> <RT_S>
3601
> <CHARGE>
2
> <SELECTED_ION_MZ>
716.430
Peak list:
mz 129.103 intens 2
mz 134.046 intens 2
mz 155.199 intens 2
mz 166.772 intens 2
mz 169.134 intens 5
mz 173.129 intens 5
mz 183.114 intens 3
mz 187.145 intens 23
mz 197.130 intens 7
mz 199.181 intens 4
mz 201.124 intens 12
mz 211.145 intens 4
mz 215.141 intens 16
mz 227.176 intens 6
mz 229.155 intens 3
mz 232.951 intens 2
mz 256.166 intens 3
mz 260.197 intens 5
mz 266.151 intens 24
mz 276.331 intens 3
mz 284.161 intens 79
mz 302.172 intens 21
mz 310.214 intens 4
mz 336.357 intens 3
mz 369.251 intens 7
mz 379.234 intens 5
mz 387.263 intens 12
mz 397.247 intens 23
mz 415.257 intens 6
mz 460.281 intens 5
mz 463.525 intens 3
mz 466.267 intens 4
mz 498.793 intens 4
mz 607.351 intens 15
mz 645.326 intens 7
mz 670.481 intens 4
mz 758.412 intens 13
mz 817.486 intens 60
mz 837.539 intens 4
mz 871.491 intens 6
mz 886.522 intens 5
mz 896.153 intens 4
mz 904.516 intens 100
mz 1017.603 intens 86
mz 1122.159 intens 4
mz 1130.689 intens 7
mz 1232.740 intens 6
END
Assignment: LSTIISPLFAELK (99%)
Molecular formula: C68H114N14O19 | Bond coverage: 8 of 12 | Protein's organism: Homo sapiens | Precursor neutral mass: 1430.845 Da | Residues the ladder does not order: L1-S2, P7-L8, A10-E11, L12-K13
Matched peaks:
129.103 y1-H2O
173.129 a2
183.114 b2-H2O
187.145 int(TI-CO)
197.130 int(TI-H2O)
199.181 int(II-CO)
201.124 b2
211.145 int(PL)
215.141 int(TI)
227.176 int(II)
260.197 y2
284.161 b3-H2O
302.172 b3
387.263 a4
397.247 b4-H2O
415.257 b4
460.281 y4
607.351 y5
817.486 y7
904.516 y8
1017.603 y9
1130.689 y10

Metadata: The analysed material came from Homo sapiens. Which fragmentation method? HCD.